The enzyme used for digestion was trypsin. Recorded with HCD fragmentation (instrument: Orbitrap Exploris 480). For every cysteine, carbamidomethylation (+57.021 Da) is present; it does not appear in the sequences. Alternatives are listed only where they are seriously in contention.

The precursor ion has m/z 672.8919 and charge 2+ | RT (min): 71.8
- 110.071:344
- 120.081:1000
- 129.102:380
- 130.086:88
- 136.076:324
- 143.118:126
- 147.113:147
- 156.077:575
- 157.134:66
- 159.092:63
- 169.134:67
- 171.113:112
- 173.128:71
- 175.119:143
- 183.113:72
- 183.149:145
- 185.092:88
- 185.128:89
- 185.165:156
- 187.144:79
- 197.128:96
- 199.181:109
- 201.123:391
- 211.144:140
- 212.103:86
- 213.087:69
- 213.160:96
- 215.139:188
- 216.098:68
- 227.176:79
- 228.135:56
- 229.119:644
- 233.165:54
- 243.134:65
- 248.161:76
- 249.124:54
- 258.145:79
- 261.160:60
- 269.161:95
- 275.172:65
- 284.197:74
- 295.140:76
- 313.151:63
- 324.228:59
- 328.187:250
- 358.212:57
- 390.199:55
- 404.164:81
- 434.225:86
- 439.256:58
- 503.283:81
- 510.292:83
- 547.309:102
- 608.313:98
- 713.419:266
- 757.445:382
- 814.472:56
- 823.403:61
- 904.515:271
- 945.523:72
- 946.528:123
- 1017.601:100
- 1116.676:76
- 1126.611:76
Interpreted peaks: [(147.113, "y1"), (248.161, "y2"), (434.225, "y4"), (547.309, "y5"), (757.445, "y7"), (904.515, "y8"), (1017.601, "y9"), (1116.676, "y10"), (229.119, "b2"), (328.187, "b3"), (129.102, "y1-H2O"), (130.086, "y1-NH3"), (201.123, "a2"), (324.228, "int PLI"), (358.212, "int IFP"), (510.292, "int PLIAD"), (120.081, "immonium F")]
Top candidate: IDVIFPLIADTK [85%]; or VEVIFPIIADTK [5%]
Different peptides fit this precursor.
Monoisotopic mass: 1343.7701 Da
Explained intensity: 45%
Measured neutral mass: 1343.769 Da